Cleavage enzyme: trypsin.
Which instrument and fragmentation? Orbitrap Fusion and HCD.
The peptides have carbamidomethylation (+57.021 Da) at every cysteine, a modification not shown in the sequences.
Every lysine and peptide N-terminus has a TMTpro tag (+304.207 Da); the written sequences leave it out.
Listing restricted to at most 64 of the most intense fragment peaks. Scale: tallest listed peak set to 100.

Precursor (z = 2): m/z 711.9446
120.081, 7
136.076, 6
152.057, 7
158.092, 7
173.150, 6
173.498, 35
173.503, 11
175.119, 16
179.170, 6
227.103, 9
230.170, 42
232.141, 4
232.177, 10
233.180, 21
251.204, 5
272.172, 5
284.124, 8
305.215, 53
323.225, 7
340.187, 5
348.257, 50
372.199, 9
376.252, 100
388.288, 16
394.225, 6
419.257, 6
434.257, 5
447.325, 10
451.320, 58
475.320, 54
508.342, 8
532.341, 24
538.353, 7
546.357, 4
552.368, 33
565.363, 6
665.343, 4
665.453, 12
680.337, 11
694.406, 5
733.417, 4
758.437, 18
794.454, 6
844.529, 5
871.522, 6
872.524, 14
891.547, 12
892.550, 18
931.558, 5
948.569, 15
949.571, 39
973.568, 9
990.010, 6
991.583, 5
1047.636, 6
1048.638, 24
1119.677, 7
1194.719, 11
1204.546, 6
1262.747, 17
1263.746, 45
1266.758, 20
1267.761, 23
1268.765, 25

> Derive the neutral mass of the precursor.
1421.875 Da = 2 × (m/z − 1.00728).

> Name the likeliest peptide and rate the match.
AVGPEITK
Confidence: very strong
Not ruled out: none

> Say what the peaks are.
284.124 GPE internal
305.215 cleaved tag
340.187 PEI internal
348.257 a1
376.252 b1
447.325 a2
451.320 y1
475.320 b2
532.341 b3
552.368 y2
665.453 y3
758.437 b5
871.522 b6
891.547 y5
948.569 y6
1047.636 y7